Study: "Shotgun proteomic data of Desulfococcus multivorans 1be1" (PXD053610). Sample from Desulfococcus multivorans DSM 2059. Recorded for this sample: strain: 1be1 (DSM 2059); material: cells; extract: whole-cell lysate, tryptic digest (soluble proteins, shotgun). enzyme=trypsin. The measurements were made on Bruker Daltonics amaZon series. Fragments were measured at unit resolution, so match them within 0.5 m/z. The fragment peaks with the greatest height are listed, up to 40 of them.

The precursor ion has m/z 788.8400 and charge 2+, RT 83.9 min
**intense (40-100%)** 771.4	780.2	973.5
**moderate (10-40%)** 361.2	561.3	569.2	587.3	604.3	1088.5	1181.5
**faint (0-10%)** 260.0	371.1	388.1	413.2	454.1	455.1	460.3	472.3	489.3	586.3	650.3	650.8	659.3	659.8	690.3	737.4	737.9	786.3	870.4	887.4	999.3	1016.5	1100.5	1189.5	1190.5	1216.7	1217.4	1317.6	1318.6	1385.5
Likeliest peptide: QMQTDPWETVGER, 99%
Modifications: none
Chemical formula: C66H101N19O24S
Monoisotopic mass: 1575.6988 Da
Precursor mass error: -21.1 ppm
Backbone bonds with an ion: 8 of 12
Source protein: Small ribosomal subunit protein bS1 (dsmv_1445, S7U1X6)
Position in protein: 482-494
Protein's organism: Desulfococcus multivorans
Observed mass: 1575.665 Da
Stretches of unproven order: Q1-M2, P6-W7, G11-R13
Peaks accounted for: 361.2 [y_3], 371.1 [b_3-NH3], 460.3 [y_4], 472.3 [b_4-NH3], 561.3 [y_5], 586.3 [b_5-H2O], 587.3 [b_5-NH3], 604.3 [b_5], 659.8 [y_11 2+], 690.3 [y_6], 780.2 [prec-H2O 2+], 870.4 [b_7-NH3], 887.4 [b_7], 973.5 [y_8], 999.3 [b_8-NH3], 1016.5 [b_8], 1088.5 [y_9], 1189.5 [y_10], 1190.5 [y_10 iso1], 1216.7 [b_10]